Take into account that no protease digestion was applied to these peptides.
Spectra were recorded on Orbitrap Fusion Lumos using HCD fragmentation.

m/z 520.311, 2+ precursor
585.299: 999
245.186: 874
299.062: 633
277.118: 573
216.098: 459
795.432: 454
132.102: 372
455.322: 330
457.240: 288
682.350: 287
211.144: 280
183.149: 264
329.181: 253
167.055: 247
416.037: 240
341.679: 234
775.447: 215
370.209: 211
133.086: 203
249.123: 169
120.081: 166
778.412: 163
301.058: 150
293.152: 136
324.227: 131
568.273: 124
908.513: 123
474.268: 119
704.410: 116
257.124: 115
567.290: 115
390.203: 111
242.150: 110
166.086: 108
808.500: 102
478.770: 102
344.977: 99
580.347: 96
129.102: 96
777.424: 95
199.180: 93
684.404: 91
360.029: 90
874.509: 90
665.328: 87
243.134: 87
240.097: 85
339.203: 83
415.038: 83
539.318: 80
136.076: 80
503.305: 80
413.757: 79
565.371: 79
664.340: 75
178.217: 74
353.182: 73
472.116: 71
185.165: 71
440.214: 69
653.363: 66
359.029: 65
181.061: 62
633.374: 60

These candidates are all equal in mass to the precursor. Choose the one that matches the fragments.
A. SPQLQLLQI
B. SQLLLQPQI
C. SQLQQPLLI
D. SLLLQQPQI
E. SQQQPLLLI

C, sequence SQLQQPLLI. Counting the matched b and y ions gives 2 for A, 4 for B, 10 for C, 2 for D and 6 for E.

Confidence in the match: 0.99
Ion assignments:
ion	m/z
y1	132.10
PL-CO internal	183.15
PL internal	211.14
b2	216.10
QL internal	242.15
y2	245.19
QQ internal	257.12
PLL internal	324.23
b3	329.18
QPL internal	339.20
QLQ internal	370.21
b4-NH3	440.21
y4	455.32
b4	457.24
b5-H2O	567.29
b5-NH3	568.27
b5	585.30
b6-H2O	664.34
b6-NH3	665.33
b6	682.35
b7-H2O	777.42
b7-NH3	778.41
b7	795.43
b8	908.51